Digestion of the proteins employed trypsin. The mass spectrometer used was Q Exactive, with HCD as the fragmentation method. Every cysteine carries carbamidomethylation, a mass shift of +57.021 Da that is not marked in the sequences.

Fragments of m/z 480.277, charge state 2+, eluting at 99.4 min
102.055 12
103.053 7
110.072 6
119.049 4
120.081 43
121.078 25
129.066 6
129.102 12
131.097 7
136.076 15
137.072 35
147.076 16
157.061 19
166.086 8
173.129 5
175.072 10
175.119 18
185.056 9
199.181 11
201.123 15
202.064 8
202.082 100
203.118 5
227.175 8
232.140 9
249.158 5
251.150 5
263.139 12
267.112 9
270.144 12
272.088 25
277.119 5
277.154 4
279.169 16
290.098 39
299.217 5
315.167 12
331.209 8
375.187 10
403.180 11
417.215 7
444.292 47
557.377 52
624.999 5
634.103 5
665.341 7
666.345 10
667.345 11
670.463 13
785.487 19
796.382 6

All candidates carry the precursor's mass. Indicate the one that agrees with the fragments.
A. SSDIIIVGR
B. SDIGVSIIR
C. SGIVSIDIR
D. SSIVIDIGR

The answer is SSDIIIVGR, option A.

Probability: 90%
Annotated peaks: 147.076 -> a2; 157.061 -> b2-H2O; 175.072 -> b2; 175.119 -> y1; 232.140 -> y2; 272.088 -> b3-H2O; 290.098 -> b3; 331.209 -> y3; 375.187 -> a4; 403.180 -> b4; 444.292 -> y4; 557.377 -> y5; 670.463 -> y6; 785.487 -> y7